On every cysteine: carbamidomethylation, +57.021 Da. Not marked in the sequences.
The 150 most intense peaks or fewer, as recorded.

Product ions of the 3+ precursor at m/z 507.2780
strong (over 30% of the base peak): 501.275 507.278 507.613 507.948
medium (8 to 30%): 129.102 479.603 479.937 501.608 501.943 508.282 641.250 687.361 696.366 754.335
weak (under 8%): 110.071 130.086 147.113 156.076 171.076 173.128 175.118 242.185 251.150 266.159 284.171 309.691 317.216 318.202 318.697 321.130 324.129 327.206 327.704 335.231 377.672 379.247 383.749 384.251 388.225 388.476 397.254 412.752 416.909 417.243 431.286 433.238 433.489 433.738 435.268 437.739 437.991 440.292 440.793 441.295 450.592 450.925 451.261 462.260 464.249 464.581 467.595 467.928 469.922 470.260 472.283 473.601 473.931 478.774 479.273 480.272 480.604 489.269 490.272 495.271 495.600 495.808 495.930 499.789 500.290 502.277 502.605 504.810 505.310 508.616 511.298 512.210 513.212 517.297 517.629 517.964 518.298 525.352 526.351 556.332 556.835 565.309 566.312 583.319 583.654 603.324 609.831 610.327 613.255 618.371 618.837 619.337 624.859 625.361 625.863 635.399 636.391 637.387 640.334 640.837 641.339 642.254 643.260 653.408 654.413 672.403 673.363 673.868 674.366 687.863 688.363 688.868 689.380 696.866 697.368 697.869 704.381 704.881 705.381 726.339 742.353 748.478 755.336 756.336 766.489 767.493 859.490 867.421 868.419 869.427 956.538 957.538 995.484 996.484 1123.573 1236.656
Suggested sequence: [Gln->pyro-Glu]-QREDELIQKIHK, very strong, 99%
Modifications: cyclisation to pyroglutamate on the N-terminus
Molecular formula: C66H110N20O21
Calculated monoisotopic mass: 1518.8154 Da
Cleavages seen: 8 of 11
Species: Homo sapiens
Neutral mass: 1518.812 Da
Residues whose order the peaks leave open: Q1-D4
Marked peaks: 147.113 -> y1, 284.171 -> y2, 397.254 -> y3, 525.352 -> y4, 653.408 -> y5, 327.206 -> y5²⁺, 766.489 -> y6, 383.749 -> y6²⁺, 440.292 -> y7²⁺, 504.810 -> y8²⁺, 512.210 -> b4, 641.250 -> b5, 321.130 -> b5²⁺, 754.335 -> b6, 377.672 -> b6²⁺, 867.421 -> b7, 995.484 -> b8, 1123.573 -> b9, 1236.656 -> b10, 618.837 -> b10²⁺, 687.361 -> b11²⁺, 129.102 -> y1-H2O, 130.086 -> y1-NH3, 266.159 -> y2-H2O, 379.247 -> y3-H2O, 318.697 -> y5-NH3²⁺, 495.808 -> y8-H2O²⁺, 609.831 -> b10-H2O²⁺, 613.255 -> a5, 726.339 -> a6, 501.275 -> precursor-H2O³⁺, 507.278 -> precursor³⁺, 242.185 -> int KI, 251.150 -> int IH, 110.071 -> Imm-H, 384.251 -> y6²⁺ isotope, 440.793 -> y7²⁺ isotope, 441.295 -> y7²⁺ 2nd isotope, 501.608 -> precursor-H2O³⁺ isotope, 501.943 -> precursor-H2O³⁺ 2nd isotope, 502.277 -> precursor-H2O³⁺ 3rd isotope, 505.310 -> y8²⁺ isotope, 507.613 -> precursor³⁺ isotope, 507.948 -> precursor³⁺ 2nd isotope, 508.282 -> precursor³⁺ 3rd isotope, 513.212 -> b4 isotope, 526.351 -> y4 isotope, 619.337 -> b10²⁺ isotope, 642.254 -> b5 isotope, 643.260 -> b5 2nd isotope, 654.413 -> y5 isotope, 687.863 -> b11²⁺ isotope, 688.363 -> b11²⁺ 2nd isotope, 688.868 -> b11²⁺ 3rd isotope, 755.336 -> b6 isotope, 756.336 -> b6 2nd isotope, 767.493 -> y6 isotope, 868.419 -> b7 isotope, 869.427 -> b7 2nd isotope, 996.484 -> b8 isotope

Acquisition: Organism: Homo sapiens. Protein digestion was performed with trypsin. Ions fragmented via HCD.